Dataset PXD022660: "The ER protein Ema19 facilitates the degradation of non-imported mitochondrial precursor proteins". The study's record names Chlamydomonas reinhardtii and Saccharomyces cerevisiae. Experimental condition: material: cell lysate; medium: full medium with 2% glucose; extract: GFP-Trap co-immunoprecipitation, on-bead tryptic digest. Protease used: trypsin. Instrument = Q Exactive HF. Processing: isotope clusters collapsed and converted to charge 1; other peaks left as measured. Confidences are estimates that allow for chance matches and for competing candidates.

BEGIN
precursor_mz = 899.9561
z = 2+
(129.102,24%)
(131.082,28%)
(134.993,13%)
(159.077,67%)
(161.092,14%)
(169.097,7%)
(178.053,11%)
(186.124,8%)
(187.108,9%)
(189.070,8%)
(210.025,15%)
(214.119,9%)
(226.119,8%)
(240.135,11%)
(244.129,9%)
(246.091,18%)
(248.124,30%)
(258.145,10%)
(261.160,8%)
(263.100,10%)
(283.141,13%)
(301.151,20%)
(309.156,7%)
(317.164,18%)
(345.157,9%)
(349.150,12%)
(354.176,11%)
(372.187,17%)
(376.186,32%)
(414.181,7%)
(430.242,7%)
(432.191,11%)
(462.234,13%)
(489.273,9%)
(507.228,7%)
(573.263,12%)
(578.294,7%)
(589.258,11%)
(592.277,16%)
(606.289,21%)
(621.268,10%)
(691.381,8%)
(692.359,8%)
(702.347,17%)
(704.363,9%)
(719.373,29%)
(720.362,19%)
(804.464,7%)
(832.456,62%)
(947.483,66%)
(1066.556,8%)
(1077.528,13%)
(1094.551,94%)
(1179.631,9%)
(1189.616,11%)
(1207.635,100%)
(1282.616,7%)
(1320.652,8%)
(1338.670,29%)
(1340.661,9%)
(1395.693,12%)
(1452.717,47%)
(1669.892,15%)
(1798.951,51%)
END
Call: KESNFLIDFLMGGVSAA
How sure: high, 99%
Mods: none
Mass error: +0.3 ppm
Matched intensity: 74%
Bond coverage: 12 of 16
Stretches of unproven order: K1-E2, S3-F5
Interpreted peaks: 161.092 = y2, 248.124 = y3, 592.277 = y7, 258.145 = b2, 606.289 = b5, 719.373 = b6, 832.456 = b7, 947.483 = b8, 1094.551 = b9, 1207.635 = b10, 1338.670 = b11, 1395.693 = b12, 1452.717 = b13, 240.135 = b2-18, 589.258 = b5-17, 702.347 = b6-17, 1077.528 = b9-17, 1189.616 = b10-18, 578.294 = a5, 691.381 = a6, 804.464 = a7, 1066.556 = a9, 131.082 = internal-SA-28, 159.077 = internal-SA, 169.097 = internal-VS-18, 187.108 = internal-VS, 189.070 = internal-MG, 214.119 = internal-GGV, 226.119 = internal-GVS-18, 244.129 = internal-GVS, 246.091 = internal-MGG, 261.160 = internal-FL, 263.100 = internal-DF, 301.151 = internal-GGVS, 345.157 = internal-MGGV, 349.150 = internal-SNF, 376.186 = internal-IDF, 462.234 = internal-SNFL, 489.273 = internal-FLID, 507.228 = internal-DFLM